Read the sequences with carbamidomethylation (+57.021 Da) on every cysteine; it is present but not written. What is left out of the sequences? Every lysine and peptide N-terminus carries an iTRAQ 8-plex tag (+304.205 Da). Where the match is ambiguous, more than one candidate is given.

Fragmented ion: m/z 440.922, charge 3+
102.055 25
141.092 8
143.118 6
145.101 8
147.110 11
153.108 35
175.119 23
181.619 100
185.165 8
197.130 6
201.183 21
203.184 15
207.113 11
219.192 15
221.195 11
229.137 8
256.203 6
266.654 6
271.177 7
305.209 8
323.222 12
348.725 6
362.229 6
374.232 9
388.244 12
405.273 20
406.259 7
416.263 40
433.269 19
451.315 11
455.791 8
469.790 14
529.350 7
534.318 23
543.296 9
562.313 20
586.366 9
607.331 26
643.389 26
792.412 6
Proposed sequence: TSGGAGGLGALR
Match confidence: very strong, 99%
Could also be: nothing close
Elemental formula: C48[13C]7H97N18[15N]O18
Calculated mass: 1319.7464 Da
Intensity explained: 24%
Neutral mass: 1319.744 Da
Order not fixed by the main ion series: S2-G4, G9-L11
Fragment annotation: 175.119 [y1]; 271.177 [y2-NH3]; 406.259 [b1]; 416.263 [y4]; 529.350 [y5]; 586.366 [y6]; 607.331 [b4]; 643.389 [y7]; 792.412 [b7]

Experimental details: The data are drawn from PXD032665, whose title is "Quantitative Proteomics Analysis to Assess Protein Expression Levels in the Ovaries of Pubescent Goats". Taxon: Capra hircus. Conditions of this sample: strain: Anhui white goat; material: ovary; itraq mix: prepubertal and pubertal ovaries. Proteins were digested with trypsin. Source instrument: Q Exactive HF.